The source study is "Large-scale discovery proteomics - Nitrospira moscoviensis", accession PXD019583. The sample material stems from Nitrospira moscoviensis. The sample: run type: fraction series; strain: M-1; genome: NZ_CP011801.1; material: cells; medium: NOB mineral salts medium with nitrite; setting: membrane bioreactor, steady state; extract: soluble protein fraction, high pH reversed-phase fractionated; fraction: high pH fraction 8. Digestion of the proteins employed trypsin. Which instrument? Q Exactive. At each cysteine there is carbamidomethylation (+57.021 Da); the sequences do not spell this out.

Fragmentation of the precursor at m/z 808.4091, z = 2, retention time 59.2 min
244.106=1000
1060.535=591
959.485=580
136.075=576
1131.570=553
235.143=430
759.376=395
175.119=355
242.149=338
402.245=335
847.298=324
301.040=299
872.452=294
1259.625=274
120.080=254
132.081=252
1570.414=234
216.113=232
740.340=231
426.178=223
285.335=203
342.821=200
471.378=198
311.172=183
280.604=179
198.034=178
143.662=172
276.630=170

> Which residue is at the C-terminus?
It is arginine (R).

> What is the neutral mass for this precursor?
1614.804 Da, calculated as (m/z − 1.00728) × 2.

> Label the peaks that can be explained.
175.119 (y1); 216.113 (a2); 242.149 (internal IQ); 244.106 (b2); 402.245 (y3); 759.376 (y6); 872.452 (y7); 959.485 (y8); 1060.535 (y9); 1131.570 (y10); 1259.625 (y11)

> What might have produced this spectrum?
GWIQATSINQDNIR
Probability correct: 0.99

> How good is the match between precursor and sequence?
That is an error of -4.8 ppm, since the calculated m/z is 808.4130.

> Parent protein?
Putative transcription regulator with HTH domain (NITMOv2_4357, A0A0K2GIE3), residues 155 to 168.